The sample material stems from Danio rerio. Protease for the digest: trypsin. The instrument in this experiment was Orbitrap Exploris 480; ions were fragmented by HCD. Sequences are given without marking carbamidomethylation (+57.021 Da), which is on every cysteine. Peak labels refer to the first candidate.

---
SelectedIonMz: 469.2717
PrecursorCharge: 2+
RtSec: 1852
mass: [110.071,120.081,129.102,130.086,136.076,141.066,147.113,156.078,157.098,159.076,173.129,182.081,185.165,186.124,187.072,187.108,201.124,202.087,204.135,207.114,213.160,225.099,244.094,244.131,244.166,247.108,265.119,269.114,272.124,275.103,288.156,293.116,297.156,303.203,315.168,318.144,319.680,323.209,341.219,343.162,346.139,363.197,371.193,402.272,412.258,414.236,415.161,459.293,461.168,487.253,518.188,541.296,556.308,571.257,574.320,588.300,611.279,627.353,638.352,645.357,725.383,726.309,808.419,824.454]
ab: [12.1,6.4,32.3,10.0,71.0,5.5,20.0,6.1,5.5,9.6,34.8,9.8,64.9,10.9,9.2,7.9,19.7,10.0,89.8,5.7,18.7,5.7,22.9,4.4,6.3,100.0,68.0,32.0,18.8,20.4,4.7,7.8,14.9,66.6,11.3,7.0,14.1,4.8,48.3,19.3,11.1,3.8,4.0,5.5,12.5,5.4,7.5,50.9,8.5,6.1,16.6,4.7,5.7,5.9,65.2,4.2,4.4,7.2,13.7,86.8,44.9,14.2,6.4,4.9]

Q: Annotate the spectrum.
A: 147.113 (y1 +K) | 244.166 (y2 +P) | 341.219 (y3 +P) | 412.258 (y4 +A) | 541.296 (y5 +E) | 638.352 (y6 +P) | 319.680 (y6^2) | 725.383 (y7 +S) | 363.197 (y7^2) | 824.454 (y8 +V) | 213.160 (b2 +LV) | 129.102 (y1-H2O) | 130.086 (y1-NH3) | 323.209 (y3-H2O) | 185.165 (a2)

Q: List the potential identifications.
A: LVSPEAPPK
Estimated probability: 0.99

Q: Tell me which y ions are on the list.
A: y1, y2, y3, y4, y5, y6, y7 and y8.

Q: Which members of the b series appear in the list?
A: b2.

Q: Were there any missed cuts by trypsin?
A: None were missed.